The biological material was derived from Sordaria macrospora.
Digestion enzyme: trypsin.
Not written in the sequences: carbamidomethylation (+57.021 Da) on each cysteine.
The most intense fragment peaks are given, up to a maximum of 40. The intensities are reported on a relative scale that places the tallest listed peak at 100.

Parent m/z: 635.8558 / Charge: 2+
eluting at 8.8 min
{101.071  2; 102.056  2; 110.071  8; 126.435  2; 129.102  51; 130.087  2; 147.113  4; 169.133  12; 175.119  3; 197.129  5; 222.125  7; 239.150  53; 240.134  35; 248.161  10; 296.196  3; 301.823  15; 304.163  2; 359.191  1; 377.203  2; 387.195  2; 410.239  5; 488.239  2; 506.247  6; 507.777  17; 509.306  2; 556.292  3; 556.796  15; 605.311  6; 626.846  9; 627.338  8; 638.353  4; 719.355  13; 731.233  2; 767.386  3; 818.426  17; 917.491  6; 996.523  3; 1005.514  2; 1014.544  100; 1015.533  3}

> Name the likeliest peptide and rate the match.
QKPVVNVEETK
Probability: 0.99

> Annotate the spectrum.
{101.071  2 a1; 102.056  2 imm(E); 110.071  8 unassigned; 126.435  2 unassigned; 129.102  51 y1-H2O; 130.087  2 y1-NH3; 147.113  4 y1; 169.133  12 int PV-CO; 175.119  3 unassigned; 197.129  5 int PV; 222.125  7 unassigned; 239.150  53 b2-H2O; 240.134  35 b2-NH3; 248.161  10 y2; 296.196  3 int PVV; 301.823  15 unassigned; 304.163  2 unassigned; 359.191  1 y3-H2O; 377.203  2 y3; 387.195  2 unassigned; 410.239  5 int PVVN; 488.239  2 y4-H2O; 506.247  6 y4; 507.777  17 y9 2+; 509.306  2 int PVVNV; 556.292  3 unassigned; 556.796  15 unassigned; 605.311  6 y5; 626.846  9 precursor-H2O 2+; 627.338  8 precursor-NH3 2+; 638.353  4 int PVVNVE; 719.355  13 y6; 731.233  2 unassigned; 767.386  3 unassigned; 818.426  17 y7; 917.491  6 y8; 996.523  3 unassigned; 1005.514  2 unassigned; 1014.544  100 y9; 1015.533  3 unassigned}

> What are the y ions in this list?
y1, y2, y3, y4, y5, y6, y7, y8 and y9.

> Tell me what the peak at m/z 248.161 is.
It is y2 at m/z 248.161: the last 2 residues (TK), charge 1+.